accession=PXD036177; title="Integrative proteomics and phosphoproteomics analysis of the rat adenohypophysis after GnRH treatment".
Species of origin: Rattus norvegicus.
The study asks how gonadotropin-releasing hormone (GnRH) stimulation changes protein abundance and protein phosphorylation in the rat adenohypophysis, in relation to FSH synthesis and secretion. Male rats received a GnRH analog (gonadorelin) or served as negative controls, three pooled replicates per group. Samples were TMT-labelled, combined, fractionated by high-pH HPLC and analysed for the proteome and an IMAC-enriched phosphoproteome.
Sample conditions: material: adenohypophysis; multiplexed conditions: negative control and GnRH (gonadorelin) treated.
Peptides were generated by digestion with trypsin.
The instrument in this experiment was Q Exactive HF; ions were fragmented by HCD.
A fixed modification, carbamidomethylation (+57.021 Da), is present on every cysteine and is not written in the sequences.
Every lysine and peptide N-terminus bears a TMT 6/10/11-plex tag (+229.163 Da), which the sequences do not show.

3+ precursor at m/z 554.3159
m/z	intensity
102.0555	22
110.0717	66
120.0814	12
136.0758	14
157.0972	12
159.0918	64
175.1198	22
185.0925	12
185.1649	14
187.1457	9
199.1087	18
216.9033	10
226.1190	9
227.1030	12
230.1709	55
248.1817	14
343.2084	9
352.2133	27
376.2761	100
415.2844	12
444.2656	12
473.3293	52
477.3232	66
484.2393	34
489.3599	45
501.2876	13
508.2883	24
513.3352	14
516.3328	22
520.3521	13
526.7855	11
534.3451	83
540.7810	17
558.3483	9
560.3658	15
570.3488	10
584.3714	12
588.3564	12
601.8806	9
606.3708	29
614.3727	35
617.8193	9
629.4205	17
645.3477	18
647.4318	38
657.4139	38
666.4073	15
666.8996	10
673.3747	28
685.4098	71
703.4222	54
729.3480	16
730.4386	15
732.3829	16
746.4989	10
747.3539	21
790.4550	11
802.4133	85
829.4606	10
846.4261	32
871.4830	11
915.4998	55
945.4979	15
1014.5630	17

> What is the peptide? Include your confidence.
VDGIAWSPETK
Chance of being right: 0.99

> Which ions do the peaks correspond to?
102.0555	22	immonium E
110.0717	66	?
120.0814	12	?
136.0758	14	?
157.0972	12	?
159.0918	64	immonium W
175.1198	22	?
185.0925	12	?
185.1649	14	?
187.1457	9	?
199.1087	18	?
216.9033	10	?
226.1190	9	?
227.1030	12	?
230.1709	55	intact tag
248.1817	14	?
343.2084	9	y4-H2O 2+
352.2133	27	y4 2+
376.2761	100	y1
415.2844	12	?
444.2656	12	b2
473.3293	52	?
477.3232	66	y2
484.2393	34	?
489.3599	45	?
501.2876	13	b3
508.2883	24	?
513.3352	14	?
516.3328	22	?
520.3521	13	?
526.7855	11	?
534.3451	83	?
540.7810	17	?
558.3483	9	?
560.3658	15	?
570.3488	10	?
584.3714	12	?
588.3564	12	y3-H2O
601.8806	9	?
606.3708	29	y3
614.3727	35	b4
617.8193	9	?
629.4205	17	?
645.3477	18	?
647.4318	38	?
657.4139	38	a5
666.4073	15	?
666.8996	10	?
673.3747	28	?
685.4098	71	b5
703.4222	54	y4
729.3480	16	?
730.4386	15	?
732.3829	16	?
746.4989	10	?
747.3539	21	?
790.4550	11	y5
802.4133	85	?
829.4606	10	?
846.4261	32	?
871.4830	11	b6
915.4998	55	?
945.4979	15	?
1014.5630	17	?
Likely also present: LSQDEIVLGTK (3+), giving y3 at 534.3451, b3 at 558.3483, y4 at 647.4318, b4 at 673.3747, y5 at 746.4989, b5 at 802.4133, b6 at 915.4998, b7 at 1014.5630